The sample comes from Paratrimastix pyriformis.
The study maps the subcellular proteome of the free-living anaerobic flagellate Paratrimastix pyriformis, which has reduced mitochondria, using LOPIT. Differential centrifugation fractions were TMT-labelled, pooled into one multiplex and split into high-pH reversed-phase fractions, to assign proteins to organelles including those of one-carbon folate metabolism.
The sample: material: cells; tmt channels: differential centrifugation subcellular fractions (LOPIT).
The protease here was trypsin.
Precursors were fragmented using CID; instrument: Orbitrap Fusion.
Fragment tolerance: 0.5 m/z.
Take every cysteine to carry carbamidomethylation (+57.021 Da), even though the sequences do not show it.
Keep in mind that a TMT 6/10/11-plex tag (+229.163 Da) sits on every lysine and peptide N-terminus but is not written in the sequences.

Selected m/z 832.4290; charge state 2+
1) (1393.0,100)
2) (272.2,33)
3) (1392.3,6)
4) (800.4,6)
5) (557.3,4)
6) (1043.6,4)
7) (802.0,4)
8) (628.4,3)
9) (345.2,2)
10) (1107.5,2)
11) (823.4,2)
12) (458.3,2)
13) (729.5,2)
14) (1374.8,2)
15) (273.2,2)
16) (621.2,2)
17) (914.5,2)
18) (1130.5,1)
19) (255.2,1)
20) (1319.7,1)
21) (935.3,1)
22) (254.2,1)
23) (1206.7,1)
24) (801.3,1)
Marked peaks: y2 (272.2), y5 (621.2), y10 (1107.5), b1 (345.2), b2 (458.3), b3 (557.3), b4 (628.4), b5 (729.5), b7 (914.5), b8 (1043.6), b9 (1130.5), b11 (1393.0), y2-H2O (254.2), b11-H2O (1374.8), precursor-H2O^2+ (823.4)
Call: DLVATGQESFDPR
How sure: very strong
Formula: C69[13C]4H115N18[15N]O25; Calculated monoisotopic mass: 1662.8416 Da; Explained intensity: 88%; Protein: 77 kDa echinoderm microtubule-associated protein (PAPYR_3191, A0ABQ8UN01); Location: 135-147; Protein's organism: Paratrimastix pyriformis; Neutral mass: 1662.843 Da; Order not shown by the fragments: G6-Q7, F10-D11, P12-R13